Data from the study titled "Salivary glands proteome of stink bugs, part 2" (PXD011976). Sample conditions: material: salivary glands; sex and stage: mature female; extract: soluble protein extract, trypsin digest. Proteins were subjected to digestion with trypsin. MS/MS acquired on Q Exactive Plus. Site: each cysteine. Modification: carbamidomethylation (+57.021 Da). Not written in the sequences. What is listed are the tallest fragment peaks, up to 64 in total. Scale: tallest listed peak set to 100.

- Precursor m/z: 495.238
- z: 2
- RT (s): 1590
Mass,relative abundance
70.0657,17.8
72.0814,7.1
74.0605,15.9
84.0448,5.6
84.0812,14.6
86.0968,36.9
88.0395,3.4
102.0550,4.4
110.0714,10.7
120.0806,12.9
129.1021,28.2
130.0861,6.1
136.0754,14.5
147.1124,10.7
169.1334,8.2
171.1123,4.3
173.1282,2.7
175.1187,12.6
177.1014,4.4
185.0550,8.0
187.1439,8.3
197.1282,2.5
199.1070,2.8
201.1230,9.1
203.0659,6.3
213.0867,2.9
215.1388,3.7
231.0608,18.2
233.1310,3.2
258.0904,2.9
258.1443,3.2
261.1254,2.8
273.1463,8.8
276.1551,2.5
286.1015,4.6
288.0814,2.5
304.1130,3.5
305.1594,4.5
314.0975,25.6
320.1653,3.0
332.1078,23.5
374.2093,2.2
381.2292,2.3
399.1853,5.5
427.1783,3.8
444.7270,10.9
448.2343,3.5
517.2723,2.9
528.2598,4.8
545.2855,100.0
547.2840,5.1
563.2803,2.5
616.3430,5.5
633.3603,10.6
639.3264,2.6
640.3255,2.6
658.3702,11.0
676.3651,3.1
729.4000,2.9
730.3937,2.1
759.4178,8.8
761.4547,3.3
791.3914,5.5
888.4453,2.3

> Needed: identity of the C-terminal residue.
Arginine [R].

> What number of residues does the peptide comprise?
Residue count: 8.

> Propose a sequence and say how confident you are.
1. DDTLPCLR [0.99]

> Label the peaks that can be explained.
m/z 70.07: immonium P
m/z 74.06: immonium T
m/z 86.10: immonium L/I
m/z 88.04: a1
m/z 175.12: y1
m/z 187.14: int TL-28
m/z 197.13: int TL-18
m/z 203.07: a2
m/z 215.14: int TL
m/z 231.06: b2
m/z 258.09: int PC
m/z 273.15: y4^2
m/z 304.11: a3
m/z 314.10: b3-18
m/z 332.11: b3
m/z 427.18: b4-18
m/z 448.23: y3
m/z 528.26: y4-17
m/z 545.29: y4
m/z 658.37: y5
m/z 759.42: y6